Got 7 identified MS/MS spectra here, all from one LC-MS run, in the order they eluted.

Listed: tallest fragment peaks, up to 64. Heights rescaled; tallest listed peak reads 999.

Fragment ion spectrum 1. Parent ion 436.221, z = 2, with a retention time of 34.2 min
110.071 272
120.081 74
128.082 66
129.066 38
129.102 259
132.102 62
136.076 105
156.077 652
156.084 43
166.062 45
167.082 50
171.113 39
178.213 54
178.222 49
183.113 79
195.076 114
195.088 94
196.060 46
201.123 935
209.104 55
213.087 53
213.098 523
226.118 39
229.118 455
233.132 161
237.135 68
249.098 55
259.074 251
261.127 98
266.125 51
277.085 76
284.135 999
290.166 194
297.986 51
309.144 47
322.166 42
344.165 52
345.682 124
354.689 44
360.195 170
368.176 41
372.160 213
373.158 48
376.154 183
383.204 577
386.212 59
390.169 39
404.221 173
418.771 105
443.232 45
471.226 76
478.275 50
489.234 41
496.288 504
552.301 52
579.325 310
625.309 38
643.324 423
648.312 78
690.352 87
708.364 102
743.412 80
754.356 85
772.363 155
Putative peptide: VEM[+15.9949]LVAGH (very high)
PTMs: oxidation on M3 | Bonds covered: 7 of 7
Fragment matches: y1 156.077, y2 213.098, y3 284.135, y4 383.204, y5 496.288, y6 643.324, y6++ 322.166, y7 772.363, b2 229.118, b3 376.154, b4 489.234, y2-H2O 195.088, y3-H2O 266.125, y6-CH4SO 579.325, y6-CH4SO++ 290.166, y7-CH4SO 708.364, y7-H2O 754.356, b4-H2O 471.226, a2 201.123, prec-CH4SO++ 404.221, AG internal 129.066, VA internal 171.113, M[+15.9949]L-CO internal 233.132, EM[+15.9949]-H2O internal 259.074, M[+15.9949]L internal 261.127, EM[+15.9949] internal 277.085, M[+15.9949]LV internal 360.195, EM[+15.9949]L-H2O internal 372.160, EM[+15.9949]L internal 390.169, immonium H 110.071

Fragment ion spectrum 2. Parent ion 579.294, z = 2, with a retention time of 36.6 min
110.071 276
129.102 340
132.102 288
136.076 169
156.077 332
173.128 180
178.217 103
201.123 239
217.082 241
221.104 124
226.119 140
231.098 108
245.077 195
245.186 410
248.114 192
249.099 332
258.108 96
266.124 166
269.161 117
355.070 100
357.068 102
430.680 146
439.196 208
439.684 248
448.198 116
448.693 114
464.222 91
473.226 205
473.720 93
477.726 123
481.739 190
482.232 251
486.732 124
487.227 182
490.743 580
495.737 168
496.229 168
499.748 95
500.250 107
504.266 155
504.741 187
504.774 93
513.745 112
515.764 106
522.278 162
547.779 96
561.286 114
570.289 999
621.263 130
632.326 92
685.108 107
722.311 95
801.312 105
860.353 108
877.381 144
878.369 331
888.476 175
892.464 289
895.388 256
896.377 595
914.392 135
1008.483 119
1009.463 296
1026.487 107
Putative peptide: QHEKDTSSLL (high)
PTMs: none | Bonds covered: 3 of 9
Fragment matches: y1 132.102, y2 245.186, y8 892.464, b2 266.124, b9 1026.487, b9++ 513.745, b2-H2O 248.114, b2-NH3 249.099, b5-NH3 621.263, b6-NH3 722.311, b8-H2O 895.388, b8-NH3 896.377, b8-H2O++ 448.198, b8-NH3++ 448.693, b9-H2O 1008.483, b9-NH3 1009.463, b9-H2O++ 504.741, prec-H2O++ 570.289, SL-CO internal 173.128, SL internal 201.123, DT internal 217.082, immonium H 110.071

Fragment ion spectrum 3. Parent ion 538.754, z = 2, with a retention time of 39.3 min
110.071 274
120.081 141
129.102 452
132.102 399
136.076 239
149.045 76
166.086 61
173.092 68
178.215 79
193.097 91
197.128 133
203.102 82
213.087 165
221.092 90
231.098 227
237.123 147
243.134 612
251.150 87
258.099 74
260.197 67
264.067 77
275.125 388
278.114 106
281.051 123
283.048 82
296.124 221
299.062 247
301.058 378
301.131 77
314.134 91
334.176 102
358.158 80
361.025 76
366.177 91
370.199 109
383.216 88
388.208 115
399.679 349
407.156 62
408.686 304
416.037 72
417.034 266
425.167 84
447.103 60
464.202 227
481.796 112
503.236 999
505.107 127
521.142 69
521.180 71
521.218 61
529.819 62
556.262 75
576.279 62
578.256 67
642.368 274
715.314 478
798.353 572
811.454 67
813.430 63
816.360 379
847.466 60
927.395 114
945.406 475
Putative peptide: HHLDPDTEL (very high)
PTMs: none | Bonds covered: 6 of 8
Fragment matches: y1 132.102, b2 275.125, b3 388.208, b4 503.236, b6 715.314, b6++ 358.158, b7 816.360, b7++ 408.686, b8 945.406, y2-H2O 243.134, y5-H2O 556.262, b3-H2O 370.199, b7-H2O 798.353, b7-H2O++ 399.679, b8-H2O 927.395, b8-H2O++ 464.202, TE-CO internal 203.102, DP internal 213.087, TE internal 231.098, HL internal 251.150, PDT-H2O internal 296.124, PDT internal 314.134, HLD internal 366.177, immonium H 110.071

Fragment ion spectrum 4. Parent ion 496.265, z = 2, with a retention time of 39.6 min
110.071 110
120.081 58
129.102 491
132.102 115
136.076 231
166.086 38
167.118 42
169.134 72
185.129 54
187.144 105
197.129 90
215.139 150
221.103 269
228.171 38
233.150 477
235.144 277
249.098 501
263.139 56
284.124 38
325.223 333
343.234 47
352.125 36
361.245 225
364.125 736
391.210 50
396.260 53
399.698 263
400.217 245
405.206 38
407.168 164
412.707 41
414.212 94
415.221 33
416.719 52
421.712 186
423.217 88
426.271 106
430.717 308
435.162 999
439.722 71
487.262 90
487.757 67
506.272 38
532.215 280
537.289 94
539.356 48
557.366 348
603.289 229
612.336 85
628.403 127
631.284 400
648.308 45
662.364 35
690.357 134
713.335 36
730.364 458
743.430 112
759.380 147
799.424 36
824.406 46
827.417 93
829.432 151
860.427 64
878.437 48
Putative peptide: [-17.0265]-QHDAPVKTI (very high)
PTMs: cyclisation to pyroglutamate on the N-terminus | Bonds covered: 7 of 8
Fragment matches: y1 132.102, y2 233.150, y3 361.245, y5 557.366, y6 628.403, y7 743.430, b2 249.098, b3 364.125, b4 435.162, b5 532.215, b6 631.284, b7 759.380, b8 860.427, b8++ 430.717, y2-H2O 215.139, y3-H2O 343.234, y5-H2O 539.356, b8-H2O++ 421.712, a2 221.103, a4 407.168, a6 603.289, prec-H2O++ 487.262, PV-CO internal 169.134, PV internal 197.129, VK internal 228.171, DAP internal 284.124, PVK internal 325.223, APVK internal 396.260, PVKT internal 426.271, immonium H 110.071

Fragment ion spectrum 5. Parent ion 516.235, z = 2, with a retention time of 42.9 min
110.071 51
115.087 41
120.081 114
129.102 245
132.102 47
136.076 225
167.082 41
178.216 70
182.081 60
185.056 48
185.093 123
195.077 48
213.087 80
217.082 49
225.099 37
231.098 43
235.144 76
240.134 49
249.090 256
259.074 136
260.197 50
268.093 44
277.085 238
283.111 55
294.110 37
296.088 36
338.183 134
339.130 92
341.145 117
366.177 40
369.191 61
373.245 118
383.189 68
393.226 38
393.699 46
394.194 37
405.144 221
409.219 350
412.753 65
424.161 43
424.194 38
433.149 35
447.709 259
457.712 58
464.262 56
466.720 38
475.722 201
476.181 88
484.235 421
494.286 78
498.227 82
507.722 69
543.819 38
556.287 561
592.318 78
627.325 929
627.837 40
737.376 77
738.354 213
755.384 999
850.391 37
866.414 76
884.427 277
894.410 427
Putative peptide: M[+15.9949]EQAFARY (very high)
PTMs: oxidation on M1 | Bonds covered: 7 of 7
Fragment matches: y1 182.081, y2 338.183, y3 409.219, y4 556.287, y5 627.325, y6 755.384, y7 884.427, b2 277.085, b3 405.144, b4 476.181, b7 850.391, y6-NH3 738.354, y7-H2O 866.414, b2-CH4SO 213.087, b2-H2O 259.074, b3-CH4SO 341.145, a2 249.090, prec-CH4SO++ 484.235, prec-NH3++ 507.722, immonium F 120.081, immonium Y 136.076

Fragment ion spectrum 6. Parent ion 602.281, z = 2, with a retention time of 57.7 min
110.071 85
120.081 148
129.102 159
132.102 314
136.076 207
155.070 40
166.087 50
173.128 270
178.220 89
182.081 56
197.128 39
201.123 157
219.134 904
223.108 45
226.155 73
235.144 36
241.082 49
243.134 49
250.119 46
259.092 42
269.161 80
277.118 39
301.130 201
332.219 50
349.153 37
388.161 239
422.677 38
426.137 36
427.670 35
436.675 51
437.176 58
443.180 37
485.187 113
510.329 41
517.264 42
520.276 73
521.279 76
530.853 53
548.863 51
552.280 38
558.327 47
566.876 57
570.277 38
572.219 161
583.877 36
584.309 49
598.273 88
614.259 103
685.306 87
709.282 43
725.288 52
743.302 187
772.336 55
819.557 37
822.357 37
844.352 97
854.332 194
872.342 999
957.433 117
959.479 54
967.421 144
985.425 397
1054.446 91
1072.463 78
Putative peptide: YHSPEEEISL (very high)
PTMs: none | Bonds covered: 7 of 9
Fragment matches: y1 132.102, y2 219.134, y3 332.219, b2 301.130, b3 388.161, b5 614.259, b6 743.302, b7 872.342, b7++ 436.675, b8 985.425, b9 1072.463, y2-H2O 201.123, b6-H2O 725.288, b7-H2O 854.332, b7-H2O++ 427.670, b8-H2O 967.421, b9-H2O 1054.446, a7 844.352, a8 957.433, EE-H2O internal 241.082, EI internal 243.134, EE internal 259.092, SPEE internal 443.180, PEEE internal 485.187, PEEEI internal 598.273, PEEEIS internal 685.306, immonium H 110.071, immonium Y 136.076

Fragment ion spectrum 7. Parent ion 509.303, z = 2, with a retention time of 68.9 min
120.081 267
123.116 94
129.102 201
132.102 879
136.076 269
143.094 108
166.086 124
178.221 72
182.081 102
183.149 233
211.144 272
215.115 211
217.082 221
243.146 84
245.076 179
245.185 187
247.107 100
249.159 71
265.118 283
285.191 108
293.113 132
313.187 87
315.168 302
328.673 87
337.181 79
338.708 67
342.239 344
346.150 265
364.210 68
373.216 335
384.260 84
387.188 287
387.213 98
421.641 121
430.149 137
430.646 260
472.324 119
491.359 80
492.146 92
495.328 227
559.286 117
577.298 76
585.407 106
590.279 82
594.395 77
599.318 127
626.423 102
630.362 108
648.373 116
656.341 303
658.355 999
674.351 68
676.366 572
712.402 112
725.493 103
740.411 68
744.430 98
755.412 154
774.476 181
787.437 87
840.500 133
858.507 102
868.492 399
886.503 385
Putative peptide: EYVKGVPLI (very high)
PTMs: none | Bonds covered: 6 of 8
Fragment matches: y1 132.102, y2 245.185, y3 342.239, y6 626.423, y7 725.493, b2 293.113, b5 577.298, b6 676.366, b7++ 387.213, b8 886.503, b5-H2O 559.286, b6-H2O 658.355, b7-H2O 755.412, b8-H2O 868.492, a2 265.118, a6 648.373, a8 858.507, PL-CO internal 183.149, PL internal 211.144, VKG internal 285.191, VKGV internal 384.260, immonium Y 136.076

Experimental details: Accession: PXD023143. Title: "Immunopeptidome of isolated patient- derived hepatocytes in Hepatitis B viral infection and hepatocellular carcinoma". Derived from Homo sapiens. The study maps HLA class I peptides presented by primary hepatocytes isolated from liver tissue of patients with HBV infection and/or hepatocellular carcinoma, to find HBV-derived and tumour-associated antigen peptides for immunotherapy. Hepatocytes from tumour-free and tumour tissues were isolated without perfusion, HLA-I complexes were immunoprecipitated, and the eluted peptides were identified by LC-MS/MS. The sample: extract: HLA-I bound peptides (immunoprecipitation). Undigested sample; no protease applied. MS/MS on Orbitrap Fusion Lumos, fragmentation by HCD.